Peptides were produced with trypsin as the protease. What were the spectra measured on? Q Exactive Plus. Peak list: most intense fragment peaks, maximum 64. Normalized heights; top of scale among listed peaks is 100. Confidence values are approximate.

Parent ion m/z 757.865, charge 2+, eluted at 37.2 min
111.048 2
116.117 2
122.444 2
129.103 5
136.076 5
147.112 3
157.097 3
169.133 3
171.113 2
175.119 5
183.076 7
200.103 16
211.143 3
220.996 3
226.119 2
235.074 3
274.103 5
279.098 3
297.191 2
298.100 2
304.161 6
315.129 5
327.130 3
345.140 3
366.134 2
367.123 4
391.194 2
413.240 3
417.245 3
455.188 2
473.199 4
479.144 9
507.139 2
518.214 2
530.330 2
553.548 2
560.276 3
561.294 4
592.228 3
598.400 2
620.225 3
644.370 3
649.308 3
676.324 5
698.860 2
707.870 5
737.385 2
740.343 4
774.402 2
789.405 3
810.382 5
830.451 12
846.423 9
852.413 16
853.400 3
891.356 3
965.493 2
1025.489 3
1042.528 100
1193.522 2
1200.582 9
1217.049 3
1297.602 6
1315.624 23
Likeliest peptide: AQDGTPDWNLIER
Est. probability: 0.50
Alternatives: AQDGTPDWNIIER (confidence 0.50)
I/L variants: identical fragment masses.
Precursor neutral mass: 1513.715 Da
Assignments under the best match: 1042.528 [y8] | 1315.624 [y11] | 200.103 [b2] | 830.451 [y6] | 183.076 [b2-NH3] | 304.161 [y2] | 175.119 [y1] | 274.103 [int DGT] | 315.129 [b3] | 473.199 [b5] | 649.308 [y11-H2O 2+] | 644.370 [y5] | 417.245 [y3] | 298.100 [b3-NH3] | 455.188 [b5-H2O] | 530.330 [y4]